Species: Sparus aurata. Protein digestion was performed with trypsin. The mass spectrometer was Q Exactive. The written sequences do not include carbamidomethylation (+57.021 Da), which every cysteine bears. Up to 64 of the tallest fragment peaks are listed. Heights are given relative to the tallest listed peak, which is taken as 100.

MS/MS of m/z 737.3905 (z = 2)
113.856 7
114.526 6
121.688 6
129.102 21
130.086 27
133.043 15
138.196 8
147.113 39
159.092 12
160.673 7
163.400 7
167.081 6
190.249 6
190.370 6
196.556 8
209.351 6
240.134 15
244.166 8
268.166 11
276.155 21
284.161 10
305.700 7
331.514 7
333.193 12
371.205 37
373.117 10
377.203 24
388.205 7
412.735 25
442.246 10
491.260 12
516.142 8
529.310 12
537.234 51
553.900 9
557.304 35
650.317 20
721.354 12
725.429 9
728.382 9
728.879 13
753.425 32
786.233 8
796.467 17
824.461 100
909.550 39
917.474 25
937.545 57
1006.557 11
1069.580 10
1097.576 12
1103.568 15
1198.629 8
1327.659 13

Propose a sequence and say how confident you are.
RVDSVPVAICTEK
Confidence in the match: 0.99

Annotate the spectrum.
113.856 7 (?)
114.526 6 (?)
121.688 6 (?)
129.102 21 (y1-18)
130.086 27 (y1-17)
133.043 15 (C(cam) immonium)
138.196 8 (?)
147.113 39 (y1)
159.092 12 (?)
160.673 7 (?)
163.400 7 (?)
167.081 6 (?)
190.249 6 (?)
190.370 6 (?)
196.556 8 (?)
209.351 6 (?)
240.134 15 (?)
244.166 8 (?)
268.166 11 (int(PVA))
276.155 21 (y2)
284.161 10 (int(SVP))
305.700 7 (?)
331.514 7 (?)
333.193 12 (?)
371.205 37 (b3)
373.117 10 (?)
377.203 24 (y3)
388.205 7 (?)
412.735 25 (b8(2+))
442.246 10 (?)
491.260 12 (?)
516.142 8 (?)
529.310 12 (a5)
537.234 51 (y4)
553.900 9 (?)
557.304 35 (b5)
650.317 20 (y5)
721.354 12 (y6)
725.429 9 (a7)
728.382 9 (precursor-18(2+))
728.879 13 (precursor-17(2+))
753.425 32 (b7)
786.233 8 (?)
796.467 17 (a8)
824.461 100 (b8)
909.550 39 (a9)
917.474 25 (y8)
937.545 57 (b9)
1006.557 11 (?)
1069.580 10 (a10)
1097.576 12 (b10)
1103.568 15 (y10)
1198.629 8 (b11)
1327.659 13 (b12)

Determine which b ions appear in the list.
b3, b5, b7, b8, b9, b10, b11 and b12.